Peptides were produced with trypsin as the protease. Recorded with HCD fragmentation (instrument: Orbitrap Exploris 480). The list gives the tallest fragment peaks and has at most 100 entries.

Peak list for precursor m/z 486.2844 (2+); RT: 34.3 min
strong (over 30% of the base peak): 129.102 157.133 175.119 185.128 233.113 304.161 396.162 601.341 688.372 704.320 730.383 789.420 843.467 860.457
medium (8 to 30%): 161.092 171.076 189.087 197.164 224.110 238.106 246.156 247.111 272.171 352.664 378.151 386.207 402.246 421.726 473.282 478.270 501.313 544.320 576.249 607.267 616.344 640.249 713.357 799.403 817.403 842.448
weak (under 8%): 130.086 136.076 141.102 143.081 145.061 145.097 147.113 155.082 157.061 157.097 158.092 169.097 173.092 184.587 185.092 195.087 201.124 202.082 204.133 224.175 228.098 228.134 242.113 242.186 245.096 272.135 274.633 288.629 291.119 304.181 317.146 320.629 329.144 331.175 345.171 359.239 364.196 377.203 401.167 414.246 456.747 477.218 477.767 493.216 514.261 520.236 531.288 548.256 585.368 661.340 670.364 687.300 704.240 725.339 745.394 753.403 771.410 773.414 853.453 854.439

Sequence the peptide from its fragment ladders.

Precursor m/z 486.2844, charge 2+, neutral mass 970.554 Da.

We read the y series from the C-terminus, starting from water plus a proton (19.018):
y1 175.119: +156.101 = R
y3 402.246: +227.127 = a gap (could be A + R, or L/I + N, or Q + V, in either order)
y4 501.313: +99.067 = V
y5 616.344: +115.031 = D
y6 730.383: +114.039 = N
y7 843.467: +113.084 = L/I
How far from the last y ion to MH+? 128.09 = K

Putting the steps together: KLNDV[227.127]R. This is not a full sequence. Leu and Ile weigh the same, so both are written L.

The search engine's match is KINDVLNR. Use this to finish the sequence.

- LN: calculated 227.127, observed 227.127
Peptide mass: 970.556 Da (calculated).

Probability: 99%
Annotated peaks: y1-NH3 = 158.092, y1 = 175.119, b2-H2O = 224.175, b2 = 242.186, y2-NH3 = 272.135, y3 = 402.246, prec-NH3^2 = 477.767, y4 = 501.313, y5 = 616.344, y6-NH3 = 713.357, y6 = 730.383, y7 = 843.467
Further peaks fit a co-eluting peptide: HGNSPM(ox)LPSTDER/3 at m/z 486.22, with b2 = 195.087, y2 = 304.161, b4 = 396.162, b5 = 493.216, y4 = 520.236, y5 = 607.267, b6 = 640.249, y6 = 704.320, y7 = 817.403